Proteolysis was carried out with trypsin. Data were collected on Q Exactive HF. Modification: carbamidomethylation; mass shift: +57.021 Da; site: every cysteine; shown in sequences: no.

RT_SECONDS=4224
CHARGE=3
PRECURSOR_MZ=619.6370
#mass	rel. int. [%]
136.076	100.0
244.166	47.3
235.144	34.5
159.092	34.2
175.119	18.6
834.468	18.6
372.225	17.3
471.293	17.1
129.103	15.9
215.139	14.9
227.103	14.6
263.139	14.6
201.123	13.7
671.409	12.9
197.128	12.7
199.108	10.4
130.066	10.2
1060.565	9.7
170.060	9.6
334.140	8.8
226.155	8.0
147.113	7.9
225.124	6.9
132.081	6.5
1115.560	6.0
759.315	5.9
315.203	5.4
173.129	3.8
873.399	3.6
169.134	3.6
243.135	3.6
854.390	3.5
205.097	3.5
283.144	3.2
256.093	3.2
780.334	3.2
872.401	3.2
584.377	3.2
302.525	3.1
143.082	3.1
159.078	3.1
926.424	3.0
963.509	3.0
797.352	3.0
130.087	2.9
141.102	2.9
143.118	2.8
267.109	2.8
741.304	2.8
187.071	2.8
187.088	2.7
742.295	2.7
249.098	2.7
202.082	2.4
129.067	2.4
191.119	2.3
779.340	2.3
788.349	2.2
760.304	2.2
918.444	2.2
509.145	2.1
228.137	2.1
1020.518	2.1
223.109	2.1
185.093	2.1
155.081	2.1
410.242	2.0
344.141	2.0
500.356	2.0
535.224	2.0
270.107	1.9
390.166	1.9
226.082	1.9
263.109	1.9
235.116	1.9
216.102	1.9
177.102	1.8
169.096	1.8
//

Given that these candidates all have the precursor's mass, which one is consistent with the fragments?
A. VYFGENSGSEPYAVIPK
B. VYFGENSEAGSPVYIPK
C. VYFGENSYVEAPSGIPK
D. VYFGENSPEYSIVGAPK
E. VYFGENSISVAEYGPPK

Option D, VYFGENSPEYSIVGAPK. b and y ions with a match: 5 for A, 5 for B, 5 for C, 12 for D and 5 for E.

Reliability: 0.90
Labelled peaks:
* 147.113 = y1
* 244.166 = y2
* 315.203 = y3
* 372.225 = y4
* 471.293 = y5
* 584.377 = y6
* 671.409 = y7
* 834.468 = y8
* 963.509 = y9
* 1060.565 = y10
* 263.139 = b2
* 797.352 = b7
* 129.103 = y1-H2O
* 130.087 = y1-NH3
* 226.155 = y2-H2O
* 779.340 = b7-H2O
* 235.144 = a2
* 129.067 = GA internal
* 141.102 = AP-CO internal
* 159.078 = GE-CO internal
* 169.096 = AP internal
* 173.129 = SI-CO internal
* 177.102 = FG-CO internal
* 185.093 = SP internal
* 187.071 = GE internal
* 199.108 = PE-CO internal
* 201.123 = SI internal
* 202.082 = NS internal
* 205.097 = FG internal
* 227.103 = PE internal
* 228.137 = VGA internal
* 334.140 = FGE internal
* 390.166 = PEY internal
* 136.076 = immonium Y